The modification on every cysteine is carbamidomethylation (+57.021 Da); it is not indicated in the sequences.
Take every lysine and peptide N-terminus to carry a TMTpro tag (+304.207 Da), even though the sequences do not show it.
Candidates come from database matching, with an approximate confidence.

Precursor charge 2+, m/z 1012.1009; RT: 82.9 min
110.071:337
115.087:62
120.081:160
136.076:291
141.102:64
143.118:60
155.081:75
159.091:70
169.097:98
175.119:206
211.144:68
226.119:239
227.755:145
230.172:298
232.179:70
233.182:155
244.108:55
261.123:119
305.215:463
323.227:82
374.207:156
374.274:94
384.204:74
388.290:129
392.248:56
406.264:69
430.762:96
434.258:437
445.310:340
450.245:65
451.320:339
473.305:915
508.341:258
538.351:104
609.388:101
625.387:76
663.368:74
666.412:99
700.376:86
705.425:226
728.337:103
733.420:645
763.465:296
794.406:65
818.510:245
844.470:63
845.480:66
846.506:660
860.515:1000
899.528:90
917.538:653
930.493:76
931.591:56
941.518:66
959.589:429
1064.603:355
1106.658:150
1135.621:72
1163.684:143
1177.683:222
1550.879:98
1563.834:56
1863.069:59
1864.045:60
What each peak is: 451.320 is y1 +K; 508.341 is y2 +G; 609.388 is y3 +T; 666.412 is y4 +G; 763.465 is y5 +P; 860.515 is y6 +P; 917.538 is y7 +G; 1064.603 is y8 +F; 1177.683 is y9 +I; 1550.879 is y12 +PYI; 473.305 is b2 +PA; 733.420 is b4 +PY; 846.506 is b5 +I; 959.589 is b6 +I; 1106.658 is b7 +F; 1163.684 is b8 +G; 899.528 is y7-H2O; 374.274 is a1; 445.310 is a2; 705.425 is a4; 818.510 is a5; 931.591 is a6; 141.102 is int AP-CO; 155.081 is int GP; 169.097 is int AP; 261.123 is int PY; 374.207 is int PYI; 120.081 is imm F; 136.076 is imm Y; 305.215 is cleaved tag
Proposed peptides: {"PAPYIIFGPPGTGK": "99%"}
Molecular formula: C85[13C]14H153N17[15N]4O23
Monoisotopic mass: 2022.1799 Da
Error: +3.6 ppm
Matched intensity: 70%
Bond coverage: 11 of 13
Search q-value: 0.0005
Source protein: Helicase MOV-10 (MOV10, Q9HCE1)
Organism: Homo sapiens
Precursor neutral mass: 2022.187 Da
Stretches of unproven order: P1-A2, P3-Y4

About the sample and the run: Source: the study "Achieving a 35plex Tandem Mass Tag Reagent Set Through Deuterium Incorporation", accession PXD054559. The sample analysed here came from Homo sapiens. Recorded for this sample: material: cells. Proteins were cut into peptides with trypsin. Spectra were acquired by HCD fragmentation.